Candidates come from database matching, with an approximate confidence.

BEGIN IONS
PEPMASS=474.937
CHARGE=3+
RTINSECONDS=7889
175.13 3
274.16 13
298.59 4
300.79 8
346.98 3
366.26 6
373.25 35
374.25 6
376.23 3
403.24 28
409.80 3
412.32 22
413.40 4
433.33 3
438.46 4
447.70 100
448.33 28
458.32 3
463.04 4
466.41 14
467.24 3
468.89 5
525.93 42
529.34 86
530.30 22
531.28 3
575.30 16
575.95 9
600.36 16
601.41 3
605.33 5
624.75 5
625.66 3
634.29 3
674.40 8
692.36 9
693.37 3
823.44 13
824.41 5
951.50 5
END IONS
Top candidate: (tmt)-EVFSMAGVVVR [0.99]
Modifications: a TMT 6/10/11-plex tag on the N-terminus
Backbone bonds with an ion: 9 of 10
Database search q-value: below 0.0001
Protein: Heterogeneous nuclear ribonucleoprotein M (HNRNPM, P52272)
Species: Homo sapiens
Observed mass: 1421.789 Da
Peak assignments:
- y1, 175.13
- y2, 274.16
- y6^2, 300.79
- y7^2, 366.26
- y3, 373.25
- y3 iso1, 374.25
- b5-H2O^2, 403.24
- y8^2, 409.80
- b5^2, 412.32
- b6^2, 447.70
- b2, 458.32
- b8^2, 525.93
- y5, 529.34
- y5 iso1, 530.30
- b9^2, 575.30
- y6, 600.36
- y6 iso1, 601.41
- b3, 605.33
- b10^2, 624.75
- b4-H2O, 674.40
- b4, 692.36
- b4 iso1, 693.37
- b5, 823.44
- b5 iso1, 824.41
- b7, 951.50

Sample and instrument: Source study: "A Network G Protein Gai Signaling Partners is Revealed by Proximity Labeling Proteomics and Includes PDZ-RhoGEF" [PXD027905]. The sample was obtained from Homo sapiens. The study used BioID2 proximity labeling in intact cells to find proteins that selectively interact with the GTP-bound (active) form of Gαi1. Biotinylated proteins from cells expressing BioID2-tagged Gαi1 constructs, including a constitutively active mutant, were compared by TMT 10-plex quantitative proteomics. All conditions are multiplexed in one pooled, fractionated sample. Proteolysis: trypsin. Acquisition: CID on Orbitrap Fusion. Low-resolution MS/MS; allow 0.5 m/z on fragment masses.